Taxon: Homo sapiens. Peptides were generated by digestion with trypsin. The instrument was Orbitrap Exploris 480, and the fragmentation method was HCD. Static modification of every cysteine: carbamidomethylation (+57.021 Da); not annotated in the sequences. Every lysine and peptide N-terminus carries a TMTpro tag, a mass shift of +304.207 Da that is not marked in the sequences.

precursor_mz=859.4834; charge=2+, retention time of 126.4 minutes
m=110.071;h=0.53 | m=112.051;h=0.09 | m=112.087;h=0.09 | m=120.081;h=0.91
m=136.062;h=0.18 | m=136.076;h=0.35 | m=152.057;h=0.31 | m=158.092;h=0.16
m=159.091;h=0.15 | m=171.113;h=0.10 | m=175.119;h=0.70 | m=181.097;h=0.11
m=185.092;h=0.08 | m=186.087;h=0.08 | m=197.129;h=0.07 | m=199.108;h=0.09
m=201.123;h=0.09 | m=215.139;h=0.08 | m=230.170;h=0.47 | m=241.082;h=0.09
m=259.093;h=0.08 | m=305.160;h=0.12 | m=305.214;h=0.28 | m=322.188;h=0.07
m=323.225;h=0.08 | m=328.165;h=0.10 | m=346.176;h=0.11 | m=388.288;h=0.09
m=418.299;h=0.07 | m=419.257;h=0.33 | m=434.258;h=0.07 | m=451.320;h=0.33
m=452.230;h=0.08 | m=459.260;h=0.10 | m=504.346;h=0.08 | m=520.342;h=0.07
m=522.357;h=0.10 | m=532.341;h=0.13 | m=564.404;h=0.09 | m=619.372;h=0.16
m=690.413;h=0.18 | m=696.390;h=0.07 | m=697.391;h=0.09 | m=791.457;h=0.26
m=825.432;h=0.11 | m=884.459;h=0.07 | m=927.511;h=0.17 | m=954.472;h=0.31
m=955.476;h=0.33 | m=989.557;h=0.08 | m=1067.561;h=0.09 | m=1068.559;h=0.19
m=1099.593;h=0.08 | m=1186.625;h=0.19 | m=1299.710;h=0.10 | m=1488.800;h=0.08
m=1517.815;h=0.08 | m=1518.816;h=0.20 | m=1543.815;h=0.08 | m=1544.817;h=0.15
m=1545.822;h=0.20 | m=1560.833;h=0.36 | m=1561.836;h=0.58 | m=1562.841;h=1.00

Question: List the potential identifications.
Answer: NISATPTFLFFR [99%]

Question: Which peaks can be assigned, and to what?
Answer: 120.081 = imm(F), 175.119 = y1, 419.257 = b1, 305.214 = tag ion, 791.457 = b5, 1186.625 = y10, 690.413 = b4, 927.511 = y7, 619.372 = b3, 158.092 = y1-NH3, 532.341 = b2, 305.160 = y2-NH3, 346.176 = int(PTF), 1299.710 = y11, 328.165 = int(PTF-H2O), 459.260 = int(PTFL), 112.087 = imm(R-NH3), 504.346 = a2, 1099.593 = y9, 452.230 = y3-NH3, 989.557 = b7, 322.188 = y2

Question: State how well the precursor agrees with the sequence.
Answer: Error -0.1 ppm vs. calculated m/z 859.4835.